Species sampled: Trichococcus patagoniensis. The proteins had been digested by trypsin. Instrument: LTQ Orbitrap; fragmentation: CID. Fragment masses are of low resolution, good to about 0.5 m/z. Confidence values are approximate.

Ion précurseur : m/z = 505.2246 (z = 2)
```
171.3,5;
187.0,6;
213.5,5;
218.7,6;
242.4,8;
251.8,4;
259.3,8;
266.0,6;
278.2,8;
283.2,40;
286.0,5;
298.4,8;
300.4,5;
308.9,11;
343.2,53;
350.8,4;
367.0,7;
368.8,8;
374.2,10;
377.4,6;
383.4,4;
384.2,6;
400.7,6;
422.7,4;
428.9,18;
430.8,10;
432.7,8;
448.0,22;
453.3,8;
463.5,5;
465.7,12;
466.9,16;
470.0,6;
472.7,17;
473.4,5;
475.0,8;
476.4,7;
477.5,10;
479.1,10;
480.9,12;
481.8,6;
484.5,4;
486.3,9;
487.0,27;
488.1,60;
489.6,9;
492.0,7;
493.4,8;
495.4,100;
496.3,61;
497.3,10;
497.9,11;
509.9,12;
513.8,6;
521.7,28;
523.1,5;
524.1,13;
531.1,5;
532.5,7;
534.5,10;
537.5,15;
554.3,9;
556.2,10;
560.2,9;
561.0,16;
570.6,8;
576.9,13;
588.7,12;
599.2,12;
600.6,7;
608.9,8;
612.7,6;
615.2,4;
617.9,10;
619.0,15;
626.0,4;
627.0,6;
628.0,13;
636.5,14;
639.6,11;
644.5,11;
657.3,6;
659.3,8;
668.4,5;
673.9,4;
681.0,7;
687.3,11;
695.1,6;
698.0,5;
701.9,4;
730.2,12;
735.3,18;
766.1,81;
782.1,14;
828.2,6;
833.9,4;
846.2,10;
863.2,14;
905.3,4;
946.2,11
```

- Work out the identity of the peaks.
  y5 at 488.1 | y6 at 619.0 | y7 at 766.1 | y8(2+) at 448.0 | b8 at 863.2 | b5-18 at 561.0 | b8-17 at 846.2

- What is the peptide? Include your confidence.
  NEM[+15.9949]MGNAVK
Posterior probability: 95%

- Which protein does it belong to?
  2,3-bisphosphoglycerate-independent phosphoglycerate mutase (gpmI, A0A2T5IN72), residues 18 to 26.

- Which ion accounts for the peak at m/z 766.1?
  The identity of the m/z 766.1 peak is y7: the last 7 residues (MMGNAVK), charge 1+.